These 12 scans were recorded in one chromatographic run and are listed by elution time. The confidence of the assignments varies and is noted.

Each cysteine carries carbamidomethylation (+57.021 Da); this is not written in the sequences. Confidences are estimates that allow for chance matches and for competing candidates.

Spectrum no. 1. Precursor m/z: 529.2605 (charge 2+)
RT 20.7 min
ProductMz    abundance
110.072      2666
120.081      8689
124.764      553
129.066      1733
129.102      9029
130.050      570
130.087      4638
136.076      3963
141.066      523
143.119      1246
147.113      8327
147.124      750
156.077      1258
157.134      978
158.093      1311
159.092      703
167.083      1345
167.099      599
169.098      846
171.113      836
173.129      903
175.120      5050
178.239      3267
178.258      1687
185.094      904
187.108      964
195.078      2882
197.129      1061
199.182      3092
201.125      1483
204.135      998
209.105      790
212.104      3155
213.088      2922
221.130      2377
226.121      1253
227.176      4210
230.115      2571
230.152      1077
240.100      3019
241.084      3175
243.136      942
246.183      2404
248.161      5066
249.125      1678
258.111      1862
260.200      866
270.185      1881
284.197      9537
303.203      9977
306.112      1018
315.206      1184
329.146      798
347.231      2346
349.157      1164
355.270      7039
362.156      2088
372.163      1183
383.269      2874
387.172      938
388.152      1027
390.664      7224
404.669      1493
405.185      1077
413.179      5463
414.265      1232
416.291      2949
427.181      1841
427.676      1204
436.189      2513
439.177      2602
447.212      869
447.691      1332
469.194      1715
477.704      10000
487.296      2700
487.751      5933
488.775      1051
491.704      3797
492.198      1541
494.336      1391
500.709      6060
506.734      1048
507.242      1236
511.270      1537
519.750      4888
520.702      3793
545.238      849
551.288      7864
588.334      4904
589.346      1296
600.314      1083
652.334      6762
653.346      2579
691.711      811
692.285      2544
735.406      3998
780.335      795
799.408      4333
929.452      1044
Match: QEFTGM[+15.9949]VTK at M+1
P(correct): 0.90
Formula: C45H73N11O16S | Cleavages seen: 6 of 8
Explained peaks:
m/z 129.102: y_1-18
m/z 120.081: imm F
m/z 147.113: y_1
m/z 551.288: y_5
m/z 652.334: y_6
m/z 248.161: y_2
m/z 588.334: y_6-64
m/z 519.750: parent-18(2+)
m/z 130.087: y_1-17
m/z 799.408: y_7
m/z 735.406: y_7-64
m/z 241.084: b_2-17
m/z 240.100: b_2-18
m/z 230.115: a_2
m/z 347.231: y_3
m/z 258.111: b_2
m/z 230.152: y_2-18
m/z 405.185: internal-TGM[+15.9949]V
m/z 388.152: b_3-17
m/z 306.112: internal-TGM[+15.9949]
m/z 387.172: b_3-18
m/z 545.238: b_5-18

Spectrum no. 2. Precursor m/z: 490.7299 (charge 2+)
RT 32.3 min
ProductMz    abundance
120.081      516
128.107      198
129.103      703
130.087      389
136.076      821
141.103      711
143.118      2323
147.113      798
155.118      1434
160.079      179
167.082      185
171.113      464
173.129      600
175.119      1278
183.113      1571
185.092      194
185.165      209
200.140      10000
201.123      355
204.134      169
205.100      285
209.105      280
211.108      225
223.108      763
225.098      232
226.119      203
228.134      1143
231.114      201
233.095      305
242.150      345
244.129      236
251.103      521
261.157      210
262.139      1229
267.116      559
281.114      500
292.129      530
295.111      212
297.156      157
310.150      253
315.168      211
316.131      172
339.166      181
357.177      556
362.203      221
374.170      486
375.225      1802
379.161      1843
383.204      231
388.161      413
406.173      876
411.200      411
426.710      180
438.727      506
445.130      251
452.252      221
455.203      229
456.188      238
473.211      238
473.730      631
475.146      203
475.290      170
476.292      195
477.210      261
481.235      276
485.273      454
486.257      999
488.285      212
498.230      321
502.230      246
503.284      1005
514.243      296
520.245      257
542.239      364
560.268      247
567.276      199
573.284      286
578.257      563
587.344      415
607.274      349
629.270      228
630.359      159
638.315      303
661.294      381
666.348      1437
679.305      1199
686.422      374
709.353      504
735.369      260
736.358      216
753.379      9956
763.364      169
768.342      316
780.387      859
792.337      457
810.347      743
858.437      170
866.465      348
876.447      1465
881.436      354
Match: GLMTTAHSY
P(correct): 0.90
Formula: C42H65N11O14S | Cleavages seen: 5 of 8
Explained peaks:
m/z 143.118: a_2
m/z 679.305: y_6
m/z 406.173: y_3
m/z 136.076: imm Y
m/z 810.347: y_7
m/z 578.257: y_5
m/z 251.103: y_2-18
m/z 171.113: b_2
m/z 792.337: y_7-18
m/z 388.161: y_3-18
m/z 661.294: y_6-18
m/z 477.210: y_4

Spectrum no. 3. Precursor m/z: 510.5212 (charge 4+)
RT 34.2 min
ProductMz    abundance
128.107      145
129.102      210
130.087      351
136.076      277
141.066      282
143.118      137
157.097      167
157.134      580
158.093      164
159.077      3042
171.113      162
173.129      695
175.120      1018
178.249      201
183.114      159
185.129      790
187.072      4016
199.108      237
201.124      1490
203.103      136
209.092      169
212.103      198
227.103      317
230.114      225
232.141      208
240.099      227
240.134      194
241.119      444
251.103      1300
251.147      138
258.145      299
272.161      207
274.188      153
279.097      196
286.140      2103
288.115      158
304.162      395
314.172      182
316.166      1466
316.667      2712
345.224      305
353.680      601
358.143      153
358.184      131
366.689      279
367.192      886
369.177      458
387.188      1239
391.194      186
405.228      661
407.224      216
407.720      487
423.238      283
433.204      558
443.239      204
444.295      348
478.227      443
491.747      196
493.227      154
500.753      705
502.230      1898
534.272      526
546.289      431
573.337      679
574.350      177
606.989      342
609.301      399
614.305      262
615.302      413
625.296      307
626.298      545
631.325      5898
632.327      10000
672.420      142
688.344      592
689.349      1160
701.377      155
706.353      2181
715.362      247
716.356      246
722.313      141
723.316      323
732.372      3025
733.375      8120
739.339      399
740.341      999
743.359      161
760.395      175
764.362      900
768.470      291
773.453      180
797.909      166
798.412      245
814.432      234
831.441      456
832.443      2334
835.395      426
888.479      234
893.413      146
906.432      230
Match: TTQIGHGETPKDTVEVLGR at M+1
P(correct): 0.90
Formula: C86H144N26O31 | Cleavages seen: 9 of 18
Explained peaks:
m/z 733.375: b_14(2+)
m/z 175.120: y_1
m/z 573.337: y_5
m/z 444.295: y_4
m/z 345.224: y_3
m/z 798.412: y_15(2+) M+1
m/z 888.479: y_8
m/z 232.141: y_2
m/z 773.453: y_7
m/z 760.395: y_14-18(2+)
m/z 797.909: y_15(2+)
m/z 158.093: y_1-17
m/z 203.103: b_2

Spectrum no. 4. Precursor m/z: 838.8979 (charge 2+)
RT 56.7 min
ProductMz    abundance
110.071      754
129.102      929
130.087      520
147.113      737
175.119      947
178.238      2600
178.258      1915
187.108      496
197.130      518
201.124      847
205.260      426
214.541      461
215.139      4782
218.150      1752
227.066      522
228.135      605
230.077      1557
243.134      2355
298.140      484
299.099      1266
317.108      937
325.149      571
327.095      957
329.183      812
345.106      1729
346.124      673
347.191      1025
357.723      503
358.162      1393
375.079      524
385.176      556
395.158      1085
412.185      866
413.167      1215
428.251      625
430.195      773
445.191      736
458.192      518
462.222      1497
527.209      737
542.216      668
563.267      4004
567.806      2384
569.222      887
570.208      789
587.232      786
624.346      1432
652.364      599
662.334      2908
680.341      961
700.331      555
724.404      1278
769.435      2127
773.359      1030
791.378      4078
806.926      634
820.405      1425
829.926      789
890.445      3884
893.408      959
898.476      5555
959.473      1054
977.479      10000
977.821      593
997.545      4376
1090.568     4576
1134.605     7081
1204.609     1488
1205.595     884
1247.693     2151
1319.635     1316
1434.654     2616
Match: LEDN[+0.9840]NLSVEVTDEAK
P(correct): 0.60
Lower-ranked matches: LEDNN[+0.9840]LSVEVTDEAK [0.40]
Same sequence; the site is what is uncertain.
Explained peaks for the leading candidate:
m/z 977.479: y_9
m/z 215.139: a_2
m/z 1090.568: y_10
m/z 791.378: y_7
m/z 563.267: y_5
m/z 890.445: y_8
m/z 662.334: y_6
m/z 1434.654: y_13
m/z 243.134: b_2
m/z 218.150: y_2
m/z 345.106: internal-DN[+0.9840]N
m/z 230.077: internal-N[+0.9840]N
m/z 462.222: y_4
m/z 1204.609: y_11
m/z 358.162: b_3
m/z 1319.635: y_12
m/z 959.473: y_9-18
m/z 347.191: y_3
m/z 129.102: y_1-18
m/z 569.222: b_5-18
m/z 201.124: y_2-17
m/z 329.183: y_3-18
m/z 570.208: b_5-17
m/z 587.232: b_5
m/z 430.195: internal-N[+0.9840]NLS
m/z 147.113: y_1
m/z 445.191: y_4-17
m/z 346.124: internal-TDE
m/z 228.135: internal-NL
m/z 130.087: y_1-17
m/z 187.108: internal-SV

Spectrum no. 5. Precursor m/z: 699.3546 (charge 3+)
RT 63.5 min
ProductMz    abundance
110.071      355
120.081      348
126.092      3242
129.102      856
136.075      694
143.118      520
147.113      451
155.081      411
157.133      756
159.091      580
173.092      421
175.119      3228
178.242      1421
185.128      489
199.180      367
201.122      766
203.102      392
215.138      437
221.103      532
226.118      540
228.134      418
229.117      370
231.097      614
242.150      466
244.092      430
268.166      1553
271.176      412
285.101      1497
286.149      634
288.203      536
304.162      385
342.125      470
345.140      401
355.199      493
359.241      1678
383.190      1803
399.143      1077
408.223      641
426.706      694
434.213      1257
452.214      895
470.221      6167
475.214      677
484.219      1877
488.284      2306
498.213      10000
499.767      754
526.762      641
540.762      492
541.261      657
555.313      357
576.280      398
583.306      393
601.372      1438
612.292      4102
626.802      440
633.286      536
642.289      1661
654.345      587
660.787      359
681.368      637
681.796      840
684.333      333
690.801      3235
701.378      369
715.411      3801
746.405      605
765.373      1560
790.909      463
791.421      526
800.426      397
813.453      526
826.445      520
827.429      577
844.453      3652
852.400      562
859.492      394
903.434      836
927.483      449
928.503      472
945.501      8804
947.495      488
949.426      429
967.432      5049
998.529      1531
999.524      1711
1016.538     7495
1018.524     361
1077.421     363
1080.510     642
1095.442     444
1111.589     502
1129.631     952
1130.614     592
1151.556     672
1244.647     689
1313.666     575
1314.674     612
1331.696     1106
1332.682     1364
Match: M[+15.9949]HGGVPK[+42.0106]SDLATENLEALR
P(correct): 0.90
Formula: C88H146N26O31S | Cleavages seen: 16 of 18
Explained peaks:
m/z 498.213: b_5
m/z 945.501: y_8
m/z 1016.538: y_9
m/z 470.221: a_5
m/z 967.432: b_9
m/z 715.411: y_6
m/z 844.453: y_7
m/z 126.092: imm K(ac)-17
m/z 175.119: y_1
m/z 488.284: y_4
m/z 484.219: b_9(2+)
m/z 383.190: b_7(2+)
m/z 999.524: y_9-18 M+1
m/z 359.241: y_3
m/z 765.373: b_7
m/z 268.166: internal-PK[+42.0106]
m/z 998.529: y_9-18
m/z 285.101: b_2
m/z 601.372: y_5
m/z 434.213: b_5-64
m/z 399.143: b_4
m/z 1129.631: y_10
m/z 903.434: b_9-64
m/z 201.122: internal-DL-28
m/z 157.133: internal-LA-28
m/z 499.767: y_9-18(2+)
m/z 426.706: b_8(2+)
m/z 1244.647: y_11
m/z 475.214: b_9-18(2+)
m/z 1151.556: b_11
m/z 541.261: b_10(2+) M+1
m/z 1080.510: b_10
m/z 231.097: internal-TE
m/z 1314.674: y_12-18 M+1
m/z 654.345: internal-PK[+42.0106]SDLA
m/z 827.429: y_7-17
m/z 1313.666: y_12-18
m/z 852.400: b_8
m/z 288.203: y_2
m/z 221.103: b_2-64
m/z 143.118: imm K(ac)
m/z 826.445: y_7-18
m/z 355.199: internal-PK[+42.0106]S
m/z 540.762: b_10(2+)
m/z 185.128: internal-LA
m/z 342.125: b_3
m/z 927.483: y_8-18
m/z 626.802: b_12(2+)
m/z 244.092: internal-EN
m/z 949.426: b_9-18
m/z 173.092: internal-AT
m/z 228.134: internal-NL
m/z 271.176: y_2-17
m/z 155.081: internal-AT-18
m/z 345.140: internal-TEN
m/z 576.280: b_11(2+)
m/z 583.306: internal-PK[+42.0106]SDL
m/z 203.102: internal-TE-28
m/z 229.117: internal-DL
m/z 701.378: b_7-64
m/z 110.071: imm H

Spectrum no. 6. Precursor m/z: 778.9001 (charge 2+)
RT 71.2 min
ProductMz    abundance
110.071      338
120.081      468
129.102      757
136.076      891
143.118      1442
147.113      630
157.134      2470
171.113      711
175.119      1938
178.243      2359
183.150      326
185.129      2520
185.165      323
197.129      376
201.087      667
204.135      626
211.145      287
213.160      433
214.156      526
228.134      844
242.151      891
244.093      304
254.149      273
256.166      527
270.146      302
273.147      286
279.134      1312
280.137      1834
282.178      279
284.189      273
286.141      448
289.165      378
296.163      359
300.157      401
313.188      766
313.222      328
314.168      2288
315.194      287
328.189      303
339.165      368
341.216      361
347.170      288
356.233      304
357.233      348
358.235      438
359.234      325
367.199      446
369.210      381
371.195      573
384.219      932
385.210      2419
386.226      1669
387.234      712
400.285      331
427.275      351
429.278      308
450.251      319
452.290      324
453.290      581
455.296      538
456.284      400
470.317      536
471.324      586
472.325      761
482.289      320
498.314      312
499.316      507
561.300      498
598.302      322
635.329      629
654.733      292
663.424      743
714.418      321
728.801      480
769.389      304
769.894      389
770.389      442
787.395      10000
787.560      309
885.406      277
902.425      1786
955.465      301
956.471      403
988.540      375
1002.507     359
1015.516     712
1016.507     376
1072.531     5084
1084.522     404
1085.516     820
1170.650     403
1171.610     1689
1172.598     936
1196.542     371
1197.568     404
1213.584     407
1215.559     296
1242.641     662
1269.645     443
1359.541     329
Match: ALEAVGLDPETIGDR at M+1
P(correct): 0.99
Formula: C66H110N18O25 | Cleavages seen: 10 of 14
Explained peaks:
m/z 787.395: y_7
m/z 1072.531: y_10
m/z 185.129: b_2
m/z 157.134: a_2
m/z 385.210: b_4
m/z 314.168: b_3
m/z 175.119: y_1
m/z 902.425: y_8
m/z 1171.610: y_11
m/z 143.118: internal-AV-28
m/z 228.134: internal-AVG
m/z 1015.516: y_9
m/z 171.113: internal-AV
m/z 201.087: internal-EA
m/z 1242.641: y_12
m/z 561.300: y_5
m/z 286.141: internal-GLD
m/z 367.199: b_4-18
m/z 770.389: parent-17(2+) M+1
m/z 300.157: internal-EAV
m/z 769.894: parent-17(2+)
m/z 296.163: b_3-18
m/z 769.389: parent-18(2+)
m/z 347.170: y_3
m/z 885.406: y_8-17

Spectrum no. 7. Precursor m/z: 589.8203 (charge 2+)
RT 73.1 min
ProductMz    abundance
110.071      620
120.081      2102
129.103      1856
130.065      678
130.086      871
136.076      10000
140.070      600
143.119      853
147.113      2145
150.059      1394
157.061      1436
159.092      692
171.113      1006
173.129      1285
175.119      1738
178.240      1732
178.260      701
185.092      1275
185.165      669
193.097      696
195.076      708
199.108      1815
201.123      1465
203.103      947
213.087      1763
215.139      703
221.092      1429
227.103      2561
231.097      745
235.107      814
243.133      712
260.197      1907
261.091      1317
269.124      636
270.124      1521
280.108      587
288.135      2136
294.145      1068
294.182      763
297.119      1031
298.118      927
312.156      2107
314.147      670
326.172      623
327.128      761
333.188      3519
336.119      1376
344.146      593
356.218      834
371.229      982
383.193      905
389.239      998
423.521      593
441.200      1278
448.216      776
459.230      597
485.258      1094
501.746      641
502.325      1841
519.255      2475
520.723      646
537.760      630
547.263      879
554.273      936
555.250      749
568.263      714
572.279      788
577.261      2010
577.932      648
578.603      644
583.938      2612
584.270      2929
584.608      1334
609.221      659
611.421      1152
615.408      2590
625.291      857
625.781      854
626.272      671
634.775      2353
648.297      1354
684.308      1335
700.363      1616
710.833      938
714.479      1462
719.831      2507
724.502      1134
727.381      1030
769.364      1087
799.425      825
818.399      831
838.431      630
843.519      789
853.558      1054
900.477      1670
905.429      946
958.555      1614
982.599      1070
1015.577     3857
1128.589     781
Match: YGDQ[+0.9840]VILELK
P(correct): 0.99
Formula: C54H87N11O18 | Cleavages seen: 9 of 9
Explained peaks:
m/z 136.076: imm Y
m/z 1015.577: y_9
m/z 615.408: y_5
m/z 147.113: y_1
m/z 260.197: y_2
m/z 129.103: y_1-18
m/z 502.325: y_4
m/z 958.555: y_8
m/z 714.479: y_6
m/z 221.092: b_2
m/z 336.119: b_3
m/z 389.239: y_3
m/z 371.229: y_3-18
m/z 130.086: y_1-17
m/z 356.218: internal-ILE
m/z 843.519: y_7
m/z 193.097: a_2
m/z 344.146: internal-DQ[+0.9840]V

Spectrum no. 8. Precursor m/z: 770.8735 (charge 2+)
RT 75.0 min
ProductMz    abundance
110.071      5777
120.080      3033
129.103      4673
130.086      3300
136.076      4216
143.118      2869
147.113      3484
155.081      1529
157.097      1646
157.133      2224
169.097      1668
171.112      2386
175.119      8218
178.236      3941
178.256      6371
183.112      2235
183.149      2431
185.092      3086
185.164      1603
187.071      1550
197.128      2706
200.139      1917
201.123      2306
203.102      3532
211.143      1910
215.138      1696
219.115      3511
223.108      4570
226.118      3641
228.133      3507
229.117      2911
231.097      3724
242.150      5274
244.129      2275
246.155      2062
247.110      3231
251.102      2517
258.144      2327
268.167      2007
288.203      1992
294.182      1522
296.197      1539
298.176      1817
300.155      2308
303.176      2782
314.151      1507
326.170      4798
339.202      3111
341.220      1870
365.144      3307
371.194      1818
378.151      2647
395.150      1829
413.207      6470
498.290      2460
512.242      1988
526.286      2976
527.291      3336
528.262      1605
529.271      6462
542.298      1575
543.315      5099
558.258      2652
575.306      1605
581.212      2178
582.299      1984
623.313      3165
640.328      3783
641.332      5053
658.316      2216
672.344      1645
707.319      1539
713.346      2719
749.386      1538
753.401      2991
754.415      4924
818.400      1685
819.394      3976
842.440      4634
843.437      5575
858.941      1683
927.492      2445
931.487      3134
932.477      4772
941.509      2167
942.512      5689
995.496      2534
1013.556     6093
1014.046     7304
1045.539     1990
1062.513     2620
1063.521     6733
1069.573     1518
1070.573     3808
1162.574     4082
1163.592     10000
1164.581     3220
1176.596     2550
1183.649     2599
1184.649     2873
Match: SYNIMLN[+0.9840]ESAEIR
P(correct): 0.75
Explained peaks:
m/z 175.119: y_1
m/z 1063.521: y_9
m/z 932.477: y_8
m/z 223.108: a_2
m/z 136.076: imm Y
m/z 819.394: y_7
m/z 365.144: b_3
m/z 1176.596: y_10
m/z 251.102: b_2
m/z 288.203: y_2
m/z 575.306: y_5

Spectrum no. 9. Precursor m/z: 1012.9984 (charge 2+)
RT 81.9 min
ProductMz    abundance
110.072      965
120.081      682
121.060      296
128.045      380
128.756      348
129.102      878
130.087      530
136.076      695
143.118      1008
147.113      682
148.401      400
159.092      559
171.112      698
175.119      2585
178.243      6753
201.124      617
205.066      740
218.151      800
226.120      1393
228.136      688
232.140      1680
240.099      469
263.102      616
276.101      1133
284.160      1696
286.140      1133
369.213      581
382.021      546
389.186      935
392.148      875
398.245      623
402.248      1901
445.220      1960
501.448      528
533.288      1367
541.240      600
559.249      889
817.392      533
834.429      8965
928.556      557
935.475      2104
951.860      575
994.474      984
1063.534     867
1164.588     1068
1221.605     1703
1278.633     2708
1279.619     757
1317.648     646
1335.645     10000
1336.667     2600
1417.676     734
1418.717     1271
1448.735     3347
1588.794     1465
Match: STLAGM[+15.9949]IGGGTQTPGFMGIGR
P(correct): 0.99
Formula: C85H141N25O28S2 | Cleavages seen: 12 of 20 | From protein: Carbon monoxide dehydrogenase/acetyl-CoA synthase subunit alpha (P27988)
Explained peaks:
m/z 1335.645: y_14
m/z 834.429: y_8
m/z 1448.735: y_15
m/z 1278.633: y_13
m/z 175.119: y_1
m/z 935.475: y_9
m/z 402.248: y_4
m/z 1221.605: y_12
m/z 284.160: b_3-18
m/z 232.140: y_2
m/z 1588.794: y_17-64
m/z 533.288: y_5
m/z 276.101: internal-AGM[+15.9949]
m/z 1164.588: y_11
m/z 143.118: internal-IG-28
m/z 389.186: internal-LAGM[+15.9949]
m/z 559.249: b_6-18
m/z 1063.534: y_10
m/z 205.066: internal-GM[+15.9949]
m/z 171.112: internal-IG
m/z 228.136: internal-IGG
m/z 120.081: imm F
m/z 1317.648: y_14-18
m/z 817.392: y_8-17

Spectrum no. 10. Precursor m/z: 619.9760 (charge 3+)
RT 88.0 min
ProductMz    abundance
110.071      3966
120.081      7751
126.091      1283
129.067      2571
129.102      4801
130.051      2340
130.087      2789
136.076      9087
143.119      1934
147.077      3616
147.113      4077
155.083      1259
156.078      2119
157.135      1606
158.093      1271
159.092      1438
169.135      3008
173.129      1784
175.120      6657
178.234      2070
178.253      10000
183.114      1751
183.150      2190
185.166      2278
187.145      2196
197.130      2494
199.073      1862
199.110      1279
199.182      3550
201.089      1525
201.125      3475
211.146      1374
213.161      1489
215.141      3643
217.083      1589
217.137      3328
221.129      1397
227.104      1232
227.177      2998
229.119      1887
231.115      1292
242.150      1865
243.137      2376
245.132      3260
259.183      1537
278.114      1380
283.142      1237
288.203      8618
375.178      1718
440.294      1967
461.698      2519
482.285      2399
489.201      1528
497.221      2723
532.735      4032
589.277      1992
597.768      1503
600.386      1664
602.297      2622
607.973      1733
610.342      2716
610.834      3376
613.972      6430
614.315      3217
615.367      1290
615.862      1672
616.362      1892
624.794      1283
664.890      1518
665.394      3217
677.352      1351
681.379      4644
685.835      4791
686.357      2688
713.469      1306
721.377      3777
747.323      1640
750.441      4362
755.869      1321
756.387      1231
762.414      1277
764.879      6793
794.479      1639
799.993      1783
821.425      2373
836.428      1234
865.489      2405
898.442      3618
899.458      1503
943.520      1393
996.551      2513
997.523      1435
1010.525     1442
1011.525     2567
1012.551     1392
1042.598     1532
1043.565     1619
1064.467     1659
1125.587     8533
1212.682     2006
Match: ESLSAPEVAAAIAQGIHR and a calcium ion in place of two protons (+37.947 Da), position not fixed by the fragments
P(correct): 0.90
Explained peaks:
m/z 764.879: y_15(2+)
m/z 175.120: y_1
m/z 613.972: parent-18(3+)
m/z 685.835: y_13(2+)
m/z 681.379: y_6
m/z 110.071: imm H
m/z 721.377: y_14(2+)
m/z 610.342: y_5
m/z 865.489: y_8
m/z 482.285: y_4
m/z 821.425: y_16(2+)
m/z 242.150: internal-VAA
m/z 199.073: b_2-18
m/z 1064.467: b_11
m/z 217.083: b_2
m/z 755.869: y_15-18(2+)
m/z 158.093: y_1-17

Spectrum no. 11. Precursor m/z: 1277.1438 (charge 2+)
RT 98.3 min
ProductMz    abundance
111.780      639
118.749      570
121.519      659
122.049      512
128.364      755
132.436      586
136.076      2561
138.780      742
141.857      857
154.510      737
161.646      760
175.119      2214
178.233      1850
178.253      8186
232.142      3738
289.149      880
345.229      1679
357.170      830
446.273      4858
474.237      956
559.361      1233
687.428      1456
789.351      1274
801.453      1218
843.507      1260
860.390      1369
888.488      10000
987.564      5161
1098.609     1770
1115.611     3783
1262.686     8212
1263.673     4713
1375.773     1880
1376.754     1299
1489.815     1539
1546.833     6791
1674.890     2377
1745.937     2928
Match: GLYGEGTEAQGNIFQVSNQITLGR at M+1
P(correct): 0.99
Formula: C110H174N32O38 | Cleavages seen: 16 of 23
Explained peaks:
m/z 888.488: y_8
m/z 1262.686: y_11
m/z 1546.833: y_14
m/z 987.564: y_9
m/z 446.273: y_4
m/z 1115.611: y_10
m/z 232.142: y_2
m/z 1745.937: y_16
m/z 136.076: imm Y
m/z 1674.890: y_15
m/z 175.119: y_1
m/z 1375.773: y_12
m/z 1098.609: y_10-17
m/z 345.229: y_3
m/z 1489.815: y_13
m/z 687.428: y_6
m/z 860.390: b_9-18
m/z 789.351: b_8-18
m/z 559.361: y_5
m/z 801.453: y_7

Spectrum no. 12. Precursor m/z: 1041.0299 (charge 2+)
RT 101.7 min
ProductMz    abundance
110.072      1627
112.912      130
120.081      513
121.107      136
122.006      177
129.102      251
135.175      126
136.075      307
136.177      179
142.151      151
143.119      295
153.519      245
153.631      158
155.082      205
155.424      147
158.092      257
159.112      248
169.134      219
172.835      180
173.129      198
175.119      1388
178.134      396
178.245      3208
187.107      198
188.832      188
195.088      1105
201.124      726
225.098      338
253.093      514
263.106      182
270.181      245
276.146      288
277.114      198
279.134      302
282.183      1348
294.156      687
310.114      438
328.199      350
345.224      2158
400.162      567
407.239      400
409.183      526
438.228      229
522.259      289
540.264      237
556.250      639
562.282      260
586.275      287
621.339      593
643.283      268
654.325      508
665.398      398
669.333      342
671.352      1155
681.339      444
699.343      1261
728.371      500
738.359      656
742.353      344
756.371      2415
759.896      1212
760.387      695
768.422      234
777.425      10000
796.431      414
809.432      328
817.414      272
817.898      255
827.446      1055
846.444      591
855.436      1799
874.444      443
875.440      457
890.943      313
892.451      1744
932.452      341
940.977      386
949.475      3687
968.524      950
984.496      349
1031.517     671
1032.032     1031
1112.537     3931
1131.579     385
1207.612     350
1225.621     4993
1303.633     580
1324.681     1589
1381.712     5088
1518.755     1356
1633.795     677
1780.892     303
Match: LSVFDHGVLYGDGVFEGIR at M+1
P(correct): 0.99
Formula: C96H142N24O28 | Cleavages seen: 14 of 18
Explained peaks:
m/z 777.425: y_7
m/z 1381.712: y_13
m/z 1225.621: y_11
m/z 1112.537: y_10
m/z 949.475: y_9
m/z 756.371: b_7
m/z 345.224: y_3
m/z 855.436: b_8
m/z 892.451: y_8
m/z 110.072: imm H
m/z 1324.681: y_12
m/z 175.119: y_1
m/z 1518.755: y_14
m/z 282.183: b_3-18
m/z 699.343: b_6
m/z 759.896: y_14(2+)
m/z 671.352: a_6
m/z 195.088: internal-HG
m/z 827.446: a_8
m/z 1032.032: parent-17(2+)
m/z 968.524: b_9
m/z 201.124: b_2
m/z 760.387: y_7-17
m/z 294.156: internal-HGV
m/z 1633.795: y_15
m/z 1031.517: parent-18(2+)
m/z 738.359: b_7-18
m/z 621.339: y_5
m/z 1303.633: b_12
m/z 400.162: internal-FDH
m/z 409.183: internal-DHGV
m/z 253.093: internal-DH
m/z 120.081: imm F
m/z 654.325: y_12-17(2+)
m/z 728.371: a_7
m/z 875.440: y_8-17
m/z 681.339: b_6-18
m/z 874.444: y_8-18
m/z 310.114: internal-DHG
m/z 407.239: internal-HGVL
m/z 1131.579: b_10
m/z 1207.612: y_11-18
m/z 328.199: y_3-17
m/z 932.452: y_9-17
m/z 225.098: internal-DH-28
m/z 890.943: y_16(2+)
m/z 136.075: imm Y
m/z 1780.892: y_16
m/z 817.414: y_15(2+)
m/z 562.282: b_5
m/z 158.092: y_1-17
m/z 159.112: internal-SV-28
m/z 270.181: internal-GVL
m/z 187.107: internal-SV
m/z 173.129: a_2

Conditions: This one is from Moorella thermoacetica ATCC 39073. Proteomics of the Moorella thermoacetica-CdS photosynthetic biohybrid system, aiming to clarify electron transport, CO2 fixation and energy production. Sample details: strain: ATCC 39073. The peptides result from digestion with trypsin. Acquisition details: instrument Orbitrap Fusion Lumos, fragmentation HCD.